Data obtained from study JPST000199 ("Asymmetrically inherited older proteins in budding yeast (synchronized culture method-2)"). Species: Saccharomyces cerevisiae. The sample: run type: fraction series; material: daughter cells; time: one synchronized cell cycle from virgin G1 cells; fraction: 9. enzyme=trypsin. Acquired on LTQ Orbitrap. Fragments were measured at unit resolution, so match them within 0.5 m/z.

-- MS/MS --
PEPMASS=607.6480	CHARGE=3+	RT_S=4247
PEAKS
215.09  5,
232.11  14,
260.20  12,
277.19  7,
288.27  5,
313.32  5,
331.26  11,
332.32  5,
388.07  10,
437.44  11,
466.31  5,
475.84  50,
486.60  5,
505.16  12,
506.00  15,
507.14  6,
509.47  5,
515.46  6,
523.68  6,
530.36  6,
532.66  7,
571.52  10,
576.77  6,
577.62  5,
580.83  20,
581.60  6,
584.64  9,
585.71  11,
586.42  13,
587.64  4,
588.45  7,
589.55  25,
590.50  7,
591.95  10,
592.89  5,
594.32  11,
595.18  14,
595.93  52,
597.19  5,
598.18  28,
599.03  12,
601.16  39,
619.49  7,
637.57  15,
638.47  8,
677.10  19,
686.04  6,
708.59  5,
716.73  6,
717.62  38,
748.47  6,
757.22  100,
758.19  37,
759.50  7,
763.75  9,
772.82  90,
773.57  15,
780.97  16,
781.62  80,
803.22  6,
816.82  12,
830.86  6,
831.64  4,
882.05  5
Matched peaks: 757.22 (y6), 580.83 (y10^2+), 637.57 (y11^2+), 717.62 (y12^2+), 781.62 (y13^2+), 830.86 (y14^2+), 260.20 (b2), 388.07 (b3), 589.55 (b10^2+), 232.11 (a2), 758.19 (y6 isotope)
Peptide call: C[+57.0215]VQC[+57.0215]ITSNTLEDLK[+6.0201]K[+6.0201] - very strong, 99%
Modifications: carbamidomethylation on C1, carbamidomethylation on C4, a heavy SILAC label on K14 and a heavy SILAC label on K15
Formula: C62[13C]12H129N21O27S2
Precursor mass error: +0.6 ppm
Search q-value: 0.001
From protein: tRNA ligase (TRL1, P09880)
Location: 235-249
Species: Saccharomyces cerevisiae
Neutral mass: 1819.922 Da